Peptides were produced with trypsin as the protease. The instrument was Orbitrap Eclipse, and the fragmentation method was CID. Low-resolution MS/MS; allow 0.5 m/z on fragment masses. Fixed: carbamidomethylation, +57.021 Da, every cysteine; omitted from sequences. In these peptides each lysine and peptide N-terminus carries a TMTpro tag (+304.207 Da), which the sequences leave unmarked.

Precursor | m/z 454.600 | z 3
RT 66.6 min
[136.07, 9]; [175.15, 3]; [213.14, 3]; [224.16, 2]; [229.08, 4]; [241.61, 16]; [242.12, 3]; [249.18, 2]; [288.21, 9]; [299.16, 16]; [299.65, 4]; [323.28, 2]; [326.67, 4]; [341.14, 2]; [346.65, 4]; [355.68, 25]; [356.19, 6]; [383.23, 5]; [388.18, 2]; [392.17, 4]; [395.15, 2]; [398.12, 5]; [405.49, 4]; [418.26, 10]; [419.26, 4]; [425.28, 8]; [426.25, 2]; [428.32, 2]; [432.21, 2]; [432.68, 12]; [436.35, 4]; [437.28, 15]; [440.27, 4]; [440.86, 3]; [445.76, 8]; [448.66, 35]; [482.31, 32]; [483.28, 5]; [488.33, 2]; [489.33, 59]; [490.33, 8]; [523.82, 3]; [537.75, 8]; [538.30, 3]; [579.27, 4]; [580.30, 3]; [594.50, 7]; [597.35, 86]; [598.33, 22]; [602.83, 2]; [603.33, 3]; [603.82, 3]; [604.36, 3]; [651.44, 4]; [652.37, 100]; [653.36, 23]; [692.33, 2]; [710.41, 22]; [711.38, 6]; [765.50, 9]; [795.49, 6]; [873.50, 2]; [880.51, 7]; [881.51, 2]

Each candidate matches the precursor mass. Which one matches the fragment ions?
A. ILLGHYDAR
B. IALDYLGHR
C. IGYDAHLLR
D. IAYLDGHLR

Answer: D

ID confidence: 0.99
Annotation: y1 at 175.15, y2 at 288.21, y3 at 425.28, y3(2+) at 213.14, y4 at 482.31, y4(2+) at 241.61, y5 at 597.35, y5(2+) at 299.16, y6 at 710.41, y6(2+) at 355.68, y7 at 873.50, y7(2+) at 437.28, b1 at 418.26, b2 at 489.33, b3 at 652.37, b4 at 765.50, b4(2+) at 383.23, b5 at 880.51, b5(2+) at 440.86, b8(2+) at 594.50, y5-18 at 579.27, precursor-18(3+) at 448.66, imm. Y at 136.07, b1+i at 419.26, y3+i at 426.25, y4+i at 483.28, b2+i at 490.33, y5+i at 598.33, b3+i at 653.36, y6+i at 711.38, b5+i at 881.51